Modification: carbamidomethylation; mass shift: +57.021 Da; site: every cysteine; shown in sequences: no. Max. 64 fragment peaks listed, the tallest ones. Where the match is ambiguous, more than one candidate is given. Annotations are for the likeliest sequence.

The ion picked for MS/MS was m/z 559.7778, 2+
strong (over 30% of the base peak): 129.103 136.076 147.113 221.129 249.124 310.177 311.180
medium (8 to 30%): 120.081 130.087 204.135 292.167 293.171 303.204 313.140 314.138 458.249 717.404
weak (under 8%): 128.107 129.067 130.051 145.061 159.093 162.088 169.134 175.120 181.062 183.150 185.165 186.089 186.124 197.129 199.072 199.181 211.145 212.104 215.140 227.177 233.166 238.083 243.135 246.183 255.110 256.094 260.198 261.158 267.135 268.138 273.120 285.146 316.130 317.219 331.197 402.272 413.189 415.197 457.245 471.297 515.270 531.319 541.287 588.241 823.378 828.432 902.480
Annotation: 147.113 y1; 129.103 y1-H2O; 130.087 y1-NH3; 204.135 y2; 303.204 y3; 717.404 y6; 273.120 internal-SGQ; 402.272 y4; 531.319 y5; 199.072 b2-H2O; 415.197 internal-WEV; 159.093 imm. W; 186.124 y2-H2O; 256.094 b3-H2O; 130.051 b1; 588.241 b5; 902.480 y8; 828.432 y7-NH3; 255.110 internal-SGQ-H2O
Proposed peptide: [Acetyl]-SSGQWEVVGK
Confidence: very high, 99%
Modified residues: acetylation on the N-terminus | Theoretical neutral mass: 1117.5404 Da | Precursor mass error: +0.6 ppm | Matched intensity: 28% | Bond coverage: 8 of 9 | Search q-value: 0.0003 | Neutral mass: 1117.541 Da | Stretches of unproven order: G3-Q4

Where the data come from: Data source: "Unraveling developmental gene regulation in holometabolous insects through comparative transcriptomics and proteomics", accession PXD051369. The material is from Bombyx mori. Recorded for this sample: material: whole animal; time: pupa, day 3 post-pupation; stage: pupa. The enzyme used for digestion was trypsin. The mass spectrometer used was Orbitrap Exploris 480, with HCD as the fragmentation method.